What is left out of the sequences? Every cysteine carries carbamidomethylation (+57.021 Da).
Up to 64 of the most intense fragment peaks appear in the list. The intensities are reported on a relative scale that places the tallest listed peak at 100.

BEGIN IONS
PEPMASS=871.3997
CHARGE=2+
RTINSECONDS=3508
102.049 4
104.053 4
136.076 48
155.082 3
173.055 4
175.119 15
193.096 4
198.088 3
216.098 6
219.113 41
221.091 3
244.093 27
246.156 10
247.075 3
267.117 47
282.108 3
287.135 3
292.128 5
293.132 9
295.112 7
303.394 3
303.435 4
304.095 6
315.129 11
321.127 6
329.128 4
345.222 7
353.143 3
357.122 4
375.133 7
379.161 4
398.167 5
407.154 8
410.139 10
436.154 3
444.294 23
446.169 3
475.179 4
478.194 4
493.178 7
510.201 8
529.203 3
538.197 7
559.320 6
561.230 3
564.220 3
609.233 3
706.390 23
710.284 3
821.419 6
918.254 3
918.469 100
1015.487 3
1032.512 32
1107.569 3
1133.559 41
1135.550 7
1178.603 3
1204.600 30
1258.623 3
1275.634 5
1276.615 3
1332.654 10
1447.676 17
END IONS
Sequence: YMN[Deamidated]GAATNPDFDVVAR
Chance of being right: 99%
Mods: deamidation on N3
Elemental formula: C75H112N20O26S
Calculated monoisotopic mass: 1740.7777 Da
Precursor mass error: +4.1 ppm
Intensity explained: 77%
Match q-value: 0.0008
Neutral mass: 1740.785 Da
Peak labels: 175.119 [y1]; 246.156 [y2]; 345.222 [y3]; 444.294 [y4]; 559.320 [y5]; 706.390 [y6]; 821.419 [y7]; 918.469 [y8]; 1032.512 [y9]; 1133.559 [y10]; 1204.600 [y11]; 1275.634 [y12]; 1332.654 [y13]; 1447.676 [y14]; 295.112 [b2]; 410.139 [b3]; 538.197 [b5]; 609.233 [b6]; 710.284 [b7]; 1015.487 [y9-NH3]; 267.117 [a2]; 510.201 [a5]; 173.055 [int. N[Deamidated]G]; 198.088 [int. TN-H2O]; 216.098 [int. TN]; 244.093 [int. N[Deamidated]GA]; 247.075 [int. MN[Deamidated]]; 287.135 [int. ATN]; 304.095 [int. MN[Deamidated]G]; 315.129 [int. N[Deamidated]GAA]; 375.133 [int. MN[Deamidated]GA]; 104.053 [Imm-M]; 136.076 [Imm-Y]

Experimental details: Proteolytic enzyme: trypsin. Note that fragmentation was by HCD.